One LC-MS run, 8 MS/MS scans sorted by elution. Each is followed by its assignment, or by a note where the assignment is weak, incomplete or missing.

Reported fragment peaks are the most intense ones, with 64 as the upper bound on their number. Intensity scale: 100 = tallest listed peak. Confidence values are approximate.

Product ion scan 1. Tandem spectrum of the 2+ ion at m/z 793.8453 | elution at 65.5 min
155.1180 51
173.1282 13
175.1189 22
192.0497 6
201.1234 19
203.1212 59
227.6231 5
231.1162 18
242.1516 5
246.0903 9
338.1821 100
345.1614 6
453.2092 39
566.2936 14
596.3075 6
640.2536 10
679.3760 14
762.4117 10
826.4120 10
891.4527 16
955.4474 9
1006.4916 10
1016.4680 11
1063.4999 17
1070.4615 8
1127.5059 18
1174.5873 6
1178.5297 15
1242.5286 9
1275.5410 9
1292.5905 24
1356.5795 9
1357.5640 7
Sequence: VMNN[Deamidated]GDEM[Oxidation]LIDYR
Confidence in the match: 90%
Mods: deamidation on N4 and oxidation on M8 | Chemical formula: C65H103N17O25S2 | Explained intensity: 68% | Species: Cupriavidus metallidurans
Identified fragments:
mz,ion
175.1189,y1
203.1212,a2
231.1162,b2
246.0903,int(MN)
338.1821,y2
345.1614,b3
453.2092,y3
566.2936,y4
679.3760,y5
762.4117,y6-64
826.4120,y6
891.4527,y7-64
955.4474,y7
1063.4999,y9-64
1127.5059,y9
1178.5297,y10-64
1242.5286,y10
1356.5795,y11

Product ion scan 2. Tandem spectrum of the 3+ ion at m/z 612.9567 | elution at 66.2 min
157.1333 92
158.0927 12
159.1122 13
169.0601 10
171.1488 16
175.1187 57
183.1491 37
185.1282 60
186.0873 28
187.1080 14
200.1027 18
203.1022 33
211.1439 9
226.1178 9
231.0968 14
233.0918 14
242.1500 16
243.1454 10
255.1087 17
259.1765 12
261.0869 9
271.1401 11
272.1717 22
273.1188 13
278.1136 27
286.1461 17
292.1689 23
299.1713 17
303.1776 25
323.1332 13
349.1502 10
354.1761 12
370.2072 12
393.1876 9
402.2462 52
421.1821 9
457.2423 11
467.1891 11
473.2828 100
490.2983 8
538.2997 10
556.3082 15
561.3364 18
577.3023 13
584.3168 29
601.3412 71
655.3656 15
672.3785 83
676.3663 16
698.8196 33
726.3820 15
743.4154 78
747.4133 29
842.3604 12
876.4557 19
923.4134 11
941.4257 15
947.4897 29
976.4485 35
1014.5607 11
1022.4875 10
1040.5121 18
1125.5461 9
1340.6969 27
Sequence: TEPLPADHPYWQ[Deamidated]EPR
Confidence in the match: 60%
Identified fragments:
mz,ion
158.0927,y1-17
175.1187,y1
203.1022,a2
231.0968,b2
272.1717,y2
698.8196,y11^2+
976.4485,y7

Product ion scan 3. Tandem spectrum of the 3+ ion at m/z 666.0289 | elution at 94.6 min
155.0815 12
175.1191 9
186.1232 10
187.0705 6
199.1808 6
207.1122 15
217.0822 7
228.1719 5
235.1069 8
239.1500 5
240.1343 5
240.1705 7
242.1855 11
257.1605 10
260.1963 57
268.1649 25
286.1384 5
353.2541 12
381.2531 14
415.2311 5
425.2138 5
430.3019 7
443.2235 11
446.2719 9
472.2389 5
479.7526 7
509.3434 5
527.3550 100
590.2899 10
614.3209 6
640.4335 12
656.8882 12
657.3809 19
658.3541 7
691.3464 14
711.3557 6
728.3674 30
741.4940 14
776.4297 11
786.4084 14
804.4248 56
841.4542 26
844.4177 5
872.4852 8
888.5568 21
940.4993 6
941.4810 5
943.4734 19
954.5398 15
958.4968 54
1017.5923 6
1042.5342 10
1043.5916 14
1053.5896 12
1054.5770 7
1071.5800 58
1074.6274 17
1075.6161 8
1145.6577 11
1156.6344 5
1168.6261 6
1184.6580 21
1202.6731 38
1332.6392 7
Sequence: VKSEVGEVDVLINN[Ammonia-loss]AGITR
Confidence in the match: 60%
Lower-ranked matches: VKSEVGEVDVLIN[Ammonia-loss]NAGITR 15%
Same sequence; the site is what is uncertain.
Identified fragments (best match):
mz,ion
175.1191,y1
186.1232,y3-18^2+
228.1719,b2
286.1384,int(EVG)
446.2719,y4
472.2389,b9^2+
614.3209,y6
711.3557,b7-18
728.3674,y7
804.4248,b16^2+
841.4542,y8
940.4993,y18-17^2+
943.4734,b9
954.5398,y9
1042.5342,b10
1053.5896,y10
1168.6261,y11

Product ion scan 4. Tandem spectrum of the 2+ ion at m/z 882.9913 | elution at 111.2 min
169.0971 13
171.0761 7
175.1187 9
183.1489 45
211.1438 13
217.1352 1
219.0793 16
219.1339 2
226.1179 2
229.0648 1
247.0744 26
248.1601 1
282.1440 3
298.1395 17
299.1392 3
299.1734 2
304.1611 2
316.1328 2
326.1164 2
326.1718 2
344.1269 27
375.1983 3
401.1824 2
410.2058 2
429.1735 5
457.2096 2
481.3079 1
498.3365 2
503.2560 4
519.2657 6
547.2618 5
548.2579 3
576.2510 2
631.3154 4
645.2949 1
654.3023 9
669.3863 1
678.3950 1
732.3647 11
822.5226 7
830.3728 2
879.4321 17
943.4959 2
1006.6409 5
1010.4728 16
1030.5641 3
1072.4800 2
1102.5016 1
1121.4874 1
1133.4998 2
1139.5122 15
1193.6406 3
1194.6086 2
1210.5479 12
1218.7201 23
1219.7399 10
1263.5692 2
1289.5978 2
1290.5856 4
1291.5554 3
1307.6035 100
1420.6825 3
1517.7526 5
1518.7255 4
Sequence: LN[Ammonia-loss]AQHPDALPAGVPIIR
Confidence in the match: 25%
Lower-ranked matches: LNAQ[Ammonia-loss]HPDALPAGVPIIR 10%
Same sequence; the site is what is uncertain.
Identified fragments (best match):
mz,ion
175.1187,y1
282.1440,b3
410.2058,b4
481.3079,y4-17
498.3365,y4
519.2657,a5
547.2618,b5
669.3863,y13-18^2+
678.3950,y13^2+
822.5226,y8
830.3728,b8
1006.6409,y10
1218.7201,y12

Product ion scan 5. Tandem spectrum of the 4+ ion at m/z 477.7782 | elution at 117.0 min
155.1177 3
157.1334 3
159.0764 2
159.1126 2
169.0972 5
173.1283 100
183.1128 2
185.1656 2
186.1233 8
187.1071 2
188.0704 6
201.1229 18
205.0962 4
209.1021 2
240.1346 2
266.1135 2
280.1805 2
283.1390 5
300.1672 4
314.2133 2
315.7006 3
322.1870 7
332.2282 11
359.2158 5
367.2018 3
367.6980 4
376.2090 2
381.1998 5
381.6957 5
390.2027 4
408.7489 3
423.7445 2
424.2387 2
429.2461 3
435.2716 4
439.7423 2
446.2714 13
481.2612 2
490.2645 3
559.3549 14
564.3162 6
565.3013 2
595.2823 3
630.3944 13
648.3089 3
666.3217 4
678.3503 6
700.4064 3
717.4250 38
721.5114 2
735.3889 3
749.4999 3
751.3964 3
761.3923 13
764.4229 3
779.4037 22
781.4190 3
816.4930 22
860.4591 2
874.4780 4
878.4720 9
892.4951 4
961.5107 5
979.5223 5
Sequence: TVLAHLENTIVSALNK[Carbamidomethyl]K
Confidence in the match: 40%
Lower-ranked matches: TVLAHLENTIVSALNKK[Carbamidomethyl] 30%
Same sequence; the site is what is uncertain.
Identified fragments (best match):
mz,ion
159.0764,int(SA)
159.1126,int(VS-28)
169.0972,int(VS-18)
173.1283,a2
183.1128,b2-18
187.1071,int(VS)
201.1229,b2
209.1021,int(AH)
280.1805,y4^2+
300.1672,int(NK[Carbamidomethyl])
315.7006,y5^2+
322.1870,int(LAH)
332.2282,y2
359.2158,y6^2+
408.7489,y7^2+
429.2461,y3-17
435.2716,int(LAHL)
439.7423,b8^2+
446.2714,y3
481.2612,b9-18^2+
490.2645,b9^2+
559.3549,y4
564.3162,y10-17^2+
630.3944,y5
700.4064,y6-17
717.4250,y6
764.4229,b7
816.4930,y7
860.4591,b8-18
878.4720,b8
961.5107,b9-18
979.5223,b9

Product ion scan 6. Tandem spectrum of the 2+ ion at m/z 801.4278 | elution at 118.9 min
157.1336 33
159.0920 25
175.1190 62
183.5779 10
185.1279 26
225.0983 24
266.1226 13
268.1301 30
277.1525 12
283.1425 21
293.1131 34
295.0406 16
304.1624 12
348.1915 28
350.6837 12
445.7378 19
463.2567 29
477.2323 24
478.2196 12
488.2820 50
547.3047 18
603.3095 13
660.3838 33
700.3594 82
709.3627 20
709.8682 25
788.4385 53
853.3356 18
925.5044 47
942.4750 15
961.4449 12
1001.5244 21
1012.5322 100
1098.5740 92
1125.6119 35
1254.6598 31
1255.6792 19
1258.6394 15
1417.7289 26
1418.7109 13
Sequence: ALYELSHQILQMR
Confidence in the match: 99%
Mods: none | Chemical formula: C71H116N20O20S | Explained intensity: 65% | Species: Cupriavidus metallidurans | Termini: one end was not made by the enzyme
Identified fragments:
mz,ion
157.1336,a2
175.1190,y1
185.1279,b2
225.0983,int(SH)
266.1226,int(HQ)
277.1525,int(LY)
293.1131,int(YE)
348.1915,b3
463.2567,y7^2+
477.2323,b4
547.3047,y4
660.3838,y5
700.3594,y11-18^2+
709.3627,y11^2+
709.8682,y11^2+ 13C
788.4385,y6
925.5044,y7
942.4750,b8
1012.5322,y8
1125.6119,y9
1254.6598,y10
1417.7289,y11

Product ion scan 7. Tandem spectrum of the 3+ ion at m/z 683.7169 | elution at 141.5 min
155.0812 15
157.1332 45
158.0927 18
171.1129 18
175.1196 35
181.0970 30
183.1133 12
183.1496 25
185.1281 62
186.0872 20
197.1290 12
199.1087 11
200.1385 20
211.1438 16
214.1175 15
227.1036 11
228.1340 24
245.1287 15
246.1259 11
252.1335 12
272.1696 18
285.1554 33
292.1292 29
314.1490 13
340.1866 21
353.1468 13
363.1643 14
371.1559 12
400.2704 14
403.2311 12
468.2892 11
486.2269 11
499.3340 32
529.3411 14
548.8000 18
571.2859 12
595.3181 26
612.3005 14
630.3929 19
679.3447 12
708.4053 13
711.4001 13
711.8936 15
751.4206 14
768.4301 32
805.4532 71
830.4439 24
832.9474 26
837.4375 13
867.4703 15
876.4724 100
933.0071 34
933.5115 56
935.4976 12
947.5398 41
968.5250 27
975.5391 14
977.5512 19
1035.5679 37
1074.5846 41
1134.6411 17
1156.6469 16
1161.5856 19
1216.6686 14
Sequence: not identified

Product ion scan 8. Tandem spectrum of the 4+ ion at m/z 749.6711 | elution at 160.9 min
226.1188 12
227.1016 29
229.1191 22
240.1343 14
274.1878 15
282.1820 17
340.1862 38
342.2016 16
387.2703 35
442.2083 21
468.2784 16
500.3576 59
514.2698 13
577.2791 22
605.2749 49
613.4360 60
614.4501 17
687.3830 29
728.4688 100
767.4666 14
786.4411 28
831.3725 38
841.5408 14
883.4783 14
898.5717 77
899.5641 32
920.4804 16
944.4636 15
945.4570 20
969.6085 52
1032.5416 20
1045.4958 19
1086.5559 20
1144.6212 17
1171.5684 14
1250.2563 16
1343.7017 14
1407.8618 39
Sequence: PAIC[Carbamidomethyl]YPELTGASSLKPELVAGLDILIVR
Confidence in the match: 99%
Mods: carbamidomethylation on C4 | Chemical formula: C136H227N33O40S | Explained intensity: 71% | Species: Cupriavidus metallidurans
Identified fragments:
mz,ion
227.1016,int(PE)
229.1191,int(LD)
274.1878,y2
282.1820,b3
340.1862,int(PEL)
342.2016,int(ELV)
387.2703,y3
442.2083,b4
468.2784,int(LKPE)
500.3576,y4
577.2791,a5
605.2749,b5
613.4360,y5
728.4688,y6
831.3725,b7
841.5408,y7
898.5717,y8
944.4636,b8
969.6085,y9
1045.4958,b9
1407.8618,y13

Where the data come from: Species of origin: Cupriavidus metallidurans CH34. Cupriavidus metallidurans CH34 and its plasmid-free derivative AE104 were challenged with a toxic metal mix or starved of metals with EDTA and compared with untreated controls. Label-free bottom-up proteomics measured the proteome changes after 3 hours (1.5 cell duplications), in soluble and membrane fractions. Experimental condition: medium: Tris-buffered mineral salt medium with sodium gluconate. The protease here was trypsin. Instrument: Orbitrap Exploris 480 (fragmentation by HCD).